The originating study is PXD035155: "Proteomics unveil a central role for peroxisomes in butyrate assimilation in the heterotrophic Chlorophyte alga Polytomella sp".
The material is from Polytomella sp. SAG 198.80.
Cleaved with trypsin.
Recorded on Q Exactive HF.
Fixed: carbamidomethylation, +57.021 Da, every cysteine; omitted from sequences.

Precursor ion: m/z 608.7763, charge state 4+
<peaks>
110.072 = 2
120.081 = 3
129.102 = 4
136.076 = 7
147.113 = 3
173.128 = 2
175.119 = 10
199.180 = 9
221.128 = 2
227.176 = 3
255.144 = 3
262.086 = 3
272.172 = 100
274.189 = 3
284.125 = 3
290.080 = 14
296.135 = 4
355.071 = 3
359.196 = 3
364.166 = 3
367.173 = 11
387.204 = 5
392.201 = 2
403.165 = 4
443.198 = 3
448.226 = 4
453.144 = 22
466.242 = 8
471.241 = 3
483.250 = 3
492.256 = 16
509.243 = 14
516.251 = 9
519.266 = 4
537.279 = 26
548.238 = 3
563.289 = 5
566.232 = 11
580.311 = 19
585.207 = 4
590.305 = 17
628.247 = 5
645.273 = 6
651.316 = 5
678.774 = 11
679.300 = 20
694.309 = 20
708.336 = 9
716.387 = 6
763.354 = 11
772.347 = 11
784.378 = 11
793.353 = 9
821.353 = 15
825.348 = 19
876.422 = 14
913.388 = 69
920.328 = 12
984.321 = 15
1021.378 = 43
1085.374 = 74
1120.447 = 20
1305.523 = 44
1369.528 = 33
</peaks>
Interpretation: IICEYLGGAVTCDAHHM[Oxidation]TDPR, probability 0.99
Modifications: oxidation on M17
Elemental formula: C101H158N30O34S3
Precursor error: +1.7 ppm
Bonds covered: 10 of 20
From protein: 3-oxoacyl-[acyl-carrier-protein] synthase (PPAR00522_LOCUS16765, A0A7S0V9B0)
Observed mass: 2431.076 Da
Stretches of unproven order: L6-V10, D13-H15, H16-D19
Fragment annotation: 175.119 y1, 272.172 y2, 772.347 y6, 548.238 y9^2+, 628.247 y10^2+, 678.774 y11^2+, 227.176 b2, 387.204 b3, 516.251 b4, 679.300 b5, 255.144 y2-NH3, 199.180 a2, 651.316 a5, 403.165 ICE internal, 453.144 CEY internal, 566.232 ICEY internal, 110.072 H immonium, 136.076 Y immonium